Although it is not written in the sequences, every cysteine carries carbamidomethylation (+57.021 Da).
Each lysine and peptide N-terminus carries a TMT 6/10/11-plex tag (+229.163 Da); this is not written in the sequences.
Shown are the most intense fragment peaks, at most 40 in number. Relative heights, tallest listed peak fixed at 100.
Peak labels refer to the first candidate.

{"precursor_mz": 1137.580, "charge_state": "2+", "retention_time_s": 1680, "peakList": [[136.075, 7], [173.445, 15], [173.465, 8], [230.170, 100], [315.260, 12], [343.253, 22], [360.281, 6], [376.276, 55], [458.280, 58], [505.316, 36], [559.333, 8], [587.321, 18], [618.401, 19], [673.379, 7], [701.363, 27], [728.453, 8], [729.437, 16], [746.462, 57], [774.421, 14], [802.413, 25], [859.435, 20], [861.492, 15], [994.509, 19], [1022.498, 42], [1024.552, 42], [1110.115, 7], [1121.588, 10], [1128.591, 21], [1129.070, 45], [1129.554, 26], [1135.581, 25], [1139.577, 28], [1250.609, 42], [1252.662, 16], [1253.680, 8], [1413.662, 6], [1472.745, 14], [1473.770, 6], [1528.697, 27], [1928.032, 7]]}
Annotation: {"y1 +K": 376.276, "y2 +E": 505.316, "y3 +L": 618.401, "y4 +Q": 746.462, "y5 +D": 861.492, "y6 +Y": 1024.552, "y7 +D": 1139.577, "y8 +I": 1252.662, "y10 +GY": 1472.745, "b1 +L": 343.253, "b2 +D": 458.280, "b3 +E": 587.321, "b4 +N": 701.363, "b5 +T": 802.413, "b6 +G": 859.435, "b7 +Y": 1022.498, "b8 +I": 1135.581, "b9 +D": 1250.609, "b10 +Y": 1413.662, "b11 +D": 1528.697, "y4-H2O": 728.453, "y4-NH3": 729.437, "a1": 315.260, "a3": 559.333, "a5": 774.421, "a7": 994.509, "precursor-NH3^2": 1129.070, "imm. Y": 136.075, "tag ion": 230.170}
Hits:
1. LDENTGYIDYDQLEK	99%
PTMs: only the fixed ones
Molecular formula: C95[13C]8H158N20[15N]2O35
Intensity explained: 87%
Bond coverage: 14 of 14
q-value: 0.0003
Observed mass: 2273.145 Da
Order not fixed by the main ion series: none

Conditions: The material is from Arabidopsis thaliana. Conditions of this sample: material: seedling. The sample was digested using trypsin. Instrument = Q Exactive; fragmentation = HCD.